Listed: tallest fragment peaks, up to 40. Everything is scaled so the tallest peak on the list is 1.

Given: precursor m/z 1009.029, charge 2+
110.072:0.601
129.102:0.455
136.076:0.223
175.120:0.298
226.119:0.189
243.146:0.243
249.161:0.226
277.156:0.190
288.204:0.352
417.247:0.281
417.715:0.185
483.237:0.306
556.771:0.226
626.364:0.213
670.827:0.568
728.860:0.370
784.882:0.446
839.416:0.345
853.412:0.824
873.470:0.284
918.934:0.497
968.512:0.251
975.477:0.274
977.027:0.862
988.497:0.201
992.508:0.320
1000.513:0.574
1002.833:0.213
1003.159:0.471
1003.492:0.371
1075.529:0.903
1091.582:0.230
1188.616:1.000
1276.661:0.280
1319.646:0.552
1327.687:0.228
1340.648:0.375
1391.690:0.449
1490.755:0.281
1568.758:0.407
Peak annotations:
y1: 175.120
y2: 288.204
y8: 992.508
y9: 1091.582
y11: 1276.661
y12: 1391.690
y13: 1490.755
b2: 243.146
b6: 626.364
y8-NH3: 975.477
y12-CH4SO: 1327.687
b2-NH3: 226.119
p-CH4SO++: 977.027
p-NH3++: 1000.513
Candidates, best first: {"NKNGLVDNAVEELM[Oxidation]SVLR": "90%"}
Mods: oxidation on M14
Theoretical neutral mass: 2016.0310 Da
Share of listed intensity explained: 31%
Cleavages seen: 8 of 17
Taxon: Methanococcus maripaludis
Order not fixed by the main ion series: N1-K2, N3-L5, N8-A9, E11-V16
Likely interfering peptide: REPGGHSIMFLDIDHMISDEVLDEIR (3+), giving y3 417.247, y7 873.470, y8 988.497, y9 1075.529, y10 1188.616, b12 1340.648, b14 1568.758

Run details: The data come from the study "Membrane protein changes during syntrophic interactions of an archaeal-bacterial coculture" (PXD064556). Species listed for the study: Nitratidesulfovibrio vulgaris str. Hildenborough and Methanococcus maripaludis S2. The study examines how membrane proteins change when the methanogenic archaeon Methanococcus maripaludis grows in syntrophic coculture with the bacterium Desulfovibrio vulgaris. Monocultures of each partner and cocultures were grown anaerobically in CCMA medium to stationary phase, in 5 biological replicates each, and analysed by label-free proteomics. Sample conditions: treatment: monoculture; material: whole cells; medium: CCMA medium, anaerobic, 37 °C; time: stationary phase. Enzyme used for proteolysis: trypsin. Instrument used: Orbitrap Exploris 480. Fragmentation used: HCD.